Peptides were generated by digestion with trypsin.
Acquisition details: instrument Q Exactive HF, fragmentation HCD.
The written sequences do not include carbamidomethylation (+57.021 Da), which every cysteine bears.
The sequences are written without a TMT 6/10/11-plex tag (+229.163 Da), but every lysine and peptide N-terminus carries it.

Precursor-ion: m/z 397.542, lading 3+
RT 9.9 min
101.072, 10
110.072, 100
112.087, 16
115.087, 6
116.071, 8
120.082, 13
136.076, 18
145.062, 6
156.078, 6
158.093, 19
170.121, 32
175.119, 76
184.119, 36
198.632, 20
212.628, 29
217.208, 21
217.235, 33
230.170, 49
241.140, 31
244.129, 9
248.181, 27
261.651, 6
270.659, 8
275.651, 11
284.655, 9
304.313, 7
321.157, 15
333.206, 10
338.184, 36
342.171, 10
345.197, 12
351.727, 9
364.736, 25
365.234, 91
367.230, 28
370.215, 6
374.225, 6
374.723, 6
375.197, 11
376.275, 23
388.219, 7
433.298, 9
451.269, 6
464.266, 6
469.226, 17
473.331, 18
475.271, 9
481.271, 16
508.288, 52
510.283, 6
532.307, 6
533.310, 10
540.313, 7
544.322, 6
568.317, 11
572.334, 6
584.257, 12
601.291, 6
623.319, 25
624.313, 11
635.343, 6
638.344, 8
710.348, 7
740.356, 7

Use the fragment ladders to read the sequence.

The precursor ion at m/z 397.542 carries charge 3+, so its neutral mass is 1189.604 Da.

For the y series, read from the C-terminus and start from water plus a proton (19.018):
y1 175.119: +156.101 = R
y2 338.184: +163.065 = Y
y3 451.269: +113.085 = L/I
y4 508.288: +57.019 = G
y5 623.319: +115.031 = tentatively D
y6 710.348: +87.029 = S
Last y ion to whole peptide (MH+): 480.26 = a gap consistent with H + N, after taking off the terminal +229.16

Starting from a proton (1.007), the b series reads from the N-terminus:
b1 367.230: +366.223 = H with the terminal +229.16
b ion 481.271: +114.041 = tentatively N, or G + G
b ion 740.356: +259.085 = a gap consistent with C(+57.02) + V, or M + Q
The last b ion falls 432.24 short of MH+ minus water, which corresponds to a stretch that the mass alone does not identify

What the steps support is H[114.041]S[115.031]GLYR; they leave the rest open. Any L could be I.

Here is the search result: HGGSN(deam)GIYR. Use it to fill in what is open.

- GG: calculated 114.043, observed 114.041
- N(deam): calculated 115.027, observed 115.031
Whole peptide: calculated 1189.604 Da, measured 1189.604.

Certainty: secure
Interpreted peaks: imm. H at 110.07, y1 at 175.12, y4 at 508.29, cleaved tag at 230.17, b1++ at 184.12, y2 at 338.18, b3++ at 241.14, b2++ at 212.63, b1 at 367.23, y5 at 623.32, y1-NH3 at 158.09, imm. Y at 136.08, b3 at 481.27, imm. R-NH3 at 112.09, y2-NH3 at 321.16, b4-H2O++ at 275.65, b5++ at 342.17, b4++ at 284.66, y6 at 710.35, b6 at 740.36, internal GS at 145.06, y3 at 451.27